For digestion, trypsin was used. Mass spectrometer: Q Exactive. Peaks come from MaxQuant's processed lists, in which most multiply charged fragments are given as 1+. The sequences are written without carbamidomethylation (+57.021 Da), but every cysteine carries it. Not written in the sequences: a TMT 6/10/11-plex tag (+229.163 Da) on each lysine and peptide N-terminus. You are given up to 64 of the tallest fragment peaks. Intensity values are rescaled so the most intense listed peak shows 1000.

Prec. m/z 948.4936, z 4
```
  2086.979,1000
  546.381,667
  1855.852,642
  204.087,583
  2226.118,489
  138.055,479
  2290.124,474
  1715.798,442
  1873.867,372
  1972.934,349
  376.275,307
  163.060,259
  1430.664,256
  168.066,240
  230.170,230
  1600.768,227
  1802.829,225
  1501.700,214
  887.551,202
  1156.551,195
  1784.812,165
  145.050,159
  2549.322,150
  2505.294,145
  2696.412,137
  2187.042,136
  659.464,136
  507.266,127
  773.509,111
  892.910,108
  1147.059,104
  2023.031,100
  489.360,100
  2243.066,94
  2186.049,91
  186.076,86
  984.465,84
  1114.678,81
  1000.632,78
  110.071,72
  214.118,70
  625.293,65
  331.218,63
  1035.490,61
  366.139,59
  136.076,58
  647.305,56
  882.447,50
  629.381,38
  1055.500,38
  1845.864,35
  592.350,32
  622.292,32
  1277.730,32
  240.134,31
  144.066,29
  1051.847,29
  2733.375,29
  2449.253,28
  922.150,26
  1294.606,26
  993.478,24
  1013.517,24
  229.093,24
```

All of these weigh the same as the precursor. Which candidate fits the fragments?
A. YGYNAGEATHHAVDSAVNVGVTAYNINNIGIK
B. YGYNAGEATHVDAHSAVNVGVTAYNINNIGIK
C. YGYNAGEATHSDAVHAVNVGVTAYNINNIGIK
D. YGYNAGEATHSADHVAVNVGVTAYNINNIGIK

A, peptide YGYNAGEATHHAVDSAVNVGVTAYNINNIGIK.

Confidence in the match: 99%
Annotated peaks: y1 (376.275); y2 (489.360); y3 (546.381); y4 (659.464); y5 (773.509); y6 (887.551); y7 (1000.632); y8 (1114.678); y9 (1277.730); b7 (984.465); b8 (1055.500); b9 (1156.551); b10 2+ (647.305); b11 (1430.664); b12 (1501.700); b13 (1600.768); b14 (1715.798); b15 (1802.829); b16 (1873.867); b16 3+ (625.293); b17 (1972.934); b18 (2086.979); b19 (2186.049); b20 (2243.066); b15-H2O (1784.812); b15-H2O 2+ (892.910); b16-H2O (1855.852); a16 (1845.864); VN internal (214.118); NN internal (229.093); immonium H (110.071); immonium Y (136.076); intact tag (230.170); b19 13C (2187.042)